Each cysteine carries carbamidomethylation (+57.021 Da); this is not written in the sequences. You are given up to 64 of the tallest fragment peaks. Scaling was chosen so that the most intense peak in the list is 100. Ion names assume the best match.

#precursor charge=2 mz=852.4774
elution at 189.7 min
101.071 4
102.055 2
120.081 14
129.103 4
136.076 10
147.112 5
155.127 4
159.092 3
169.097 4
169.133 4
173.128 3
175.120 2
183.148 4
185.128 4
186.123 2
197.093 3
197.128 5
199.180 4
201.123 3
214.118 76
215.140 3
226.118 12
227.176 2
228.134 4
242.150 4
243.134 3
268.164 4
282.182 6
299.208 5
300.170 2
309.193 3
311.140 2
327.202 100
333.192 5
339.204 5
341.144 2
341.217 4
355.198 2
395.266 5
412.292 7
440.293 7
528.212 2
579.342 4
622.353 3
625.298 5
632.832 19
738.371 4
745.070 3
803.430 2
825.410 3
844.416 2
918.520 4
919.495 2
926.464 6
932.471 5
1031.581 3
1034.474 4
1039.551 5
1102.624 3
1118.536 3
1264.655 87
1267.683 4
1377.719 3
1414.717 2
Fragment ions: 101.071 immonium Q, 102.055 immonium E, 129.103 y1-H2O, 136.076 immonium Y, 147.112 y1, 159.092 immonium W, 173.128 SI-CO internal, 186.123 a2, 197.093 b2-NH3, 197.128 IT-H2O internal, 199.180 LI-CO internal, 201.123 SI internal, 214.118 b2, 215.140 IT internal, 226.118 PQ internal, 227.176 LI internal, 228.134 NL internal, 242.150 QI internal, 299.208 a3, 309.193 b3-H2O, 327.202 b3, 333.192 y2, 339.204 IPQ internal, 341.217 NLI internal, 625.298 y4, 632.832 y10^2, 825.410 y6, 926.464 y7, 1039.551 y8, 1264.655 y10
Ranked matches:
- VNLIPQITSIYEWK, 99%
Mods: none | Theoretical neutral mass: 1702.9294 Da | Error: +6.4 ppm | Intensity explained: 76% | Backbone bonds with an ion: 9 of 13 | Protein: Protein CutA (CUTA, O60888) | Organism: Homo sapiens | Observed mass: 1702.940 Da | Order not shown by the fragments: V1-N2, P5-Q6, S9-I10, Y11-E12

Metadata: In terms of species, the sample is from Homo sapiens. Sample details: material: prostate tissue (FFPE radical prostatectomy); extract: whole cell protein extract, SAX fractionated; method: Super-SILAC spike-in reference, Q Exactive. These are HCD spectra.